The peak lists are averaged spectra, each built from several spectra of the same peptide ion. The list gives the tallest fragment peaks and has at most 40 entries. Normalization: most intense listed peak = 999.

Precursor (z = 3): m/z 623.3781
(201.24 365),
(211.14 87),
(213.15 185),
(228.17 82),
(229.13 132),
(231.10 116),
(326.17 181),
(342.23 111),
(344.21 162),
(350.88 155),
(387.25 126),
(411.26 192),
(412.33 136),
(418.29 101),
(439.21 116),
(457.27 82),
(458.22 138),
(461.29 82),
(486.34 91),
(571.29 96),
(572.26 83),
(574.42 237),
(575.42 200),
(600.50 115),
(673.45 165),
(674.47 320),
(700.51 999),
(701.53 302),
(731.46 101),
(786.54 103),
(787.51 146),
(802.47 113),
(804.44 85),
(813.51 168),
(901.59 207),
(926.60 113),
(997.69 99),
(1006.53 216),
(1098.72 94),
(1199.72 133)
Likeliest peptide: EVDIIVTTAL(+6)IPGKPAPK (90%)
Monoisotopic mass: 1867.1126 Da | Cleavages seen: 7 of 17 | Taxon: Escherichia coli | Order taken from the database: E1-V2, I5-V6, L10-K18
Peak annotations:
mz,ion
926.60,y9
997.69,y10
1098.72,y11
1199.72,y12
600.50,y12²⁺
229.13,b2
344.21,b3
457.27,b4
211.14,b2-H2O
326.17,b3-H2O
439.21,b4-H2O
201.24,a2

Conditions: This one is from Escherichia coli. Fragmentation mode: HCD. Fragment tolerance: 0.5 m/z.